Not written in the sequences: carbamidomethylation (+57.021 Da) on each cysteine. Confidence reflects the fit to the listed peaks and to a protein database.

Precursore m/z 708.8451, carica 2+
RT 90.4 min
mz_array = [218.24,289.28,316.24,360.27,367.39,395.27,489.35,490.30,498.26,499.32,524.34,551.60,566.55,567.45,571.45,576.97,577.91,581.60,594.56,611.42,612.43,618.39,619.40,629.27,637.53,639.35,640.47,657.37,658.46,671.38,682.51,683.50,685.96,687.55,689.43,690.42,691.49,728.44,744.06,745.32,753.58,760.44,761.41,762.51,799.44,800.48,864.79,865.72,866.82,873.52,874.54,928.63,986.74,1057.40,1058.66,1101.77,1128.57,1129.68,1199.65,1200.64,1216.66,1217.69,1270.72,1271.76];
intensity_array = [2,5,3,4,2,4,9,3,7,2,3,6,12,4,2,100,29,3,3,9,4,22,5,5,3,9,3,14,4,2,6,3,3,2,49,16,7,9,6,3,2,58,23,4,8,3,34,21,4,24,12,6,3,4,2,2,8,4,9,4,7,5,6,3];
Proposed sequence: AEDS[Formyl]LLAAEEAAAK
Assignment confidence: 0.85
Mods: formylation on S4
Monoisotopic mass: 1415.6780 Da
Error: -1.7 ppm
Intensity explained: 54%
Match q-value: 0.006
Protein match: Isoform 6 of Tropomyosin alpha-1 chain (TPM1, P09493-6)
Position in protein: 67-80
Organism: Homo sapiens
Order not fixed by the main ion series: A1-E2
Assignments: y2 = 218.24, y3 = 289.28, b3 = 316.24, y4 = 360.27, y5 = 489.35, y5 iso1 = 490.30, y6 = 618.39, y6 iso1 = 619.40, b6-H2O = 639.35, b6-H2O iso1 = 640.47, b6 = 657.37, b6 iso1 = 658.46, y7-H2O = 671.38, y7 = 689.43, y7 iso1 = 690.42, b7 = 728.44, y8 = 760.44, y8 iso1 = 761.41, b8 = 799.44, b8 iso1 = 800.48, y9 = 873.52, y9 iso1 = 874.54, b9 = 928.63, y10 = 986.74, b10 = 1057.40, y11 = 1101.77, b11 = 1128.57, b11 iso1 = 1129.68, b12 = 1199.65, b12 iso1 = 1200.64, y12 = 1216.66, y12 iso1 = 1217.69, b13 = 1270.72, b13 iso1 = 1271.76

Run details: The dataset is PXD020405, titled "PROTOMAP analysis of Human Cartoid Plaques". The analysed material came from Homo sapiens. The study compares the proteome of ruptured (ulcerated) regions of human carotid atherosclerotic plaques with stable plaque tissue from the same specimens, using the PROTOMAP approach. The protein sample was treated with trypsin for digestion. Frag. method: CID. Fragment m/z values are accurate only to about 0.5.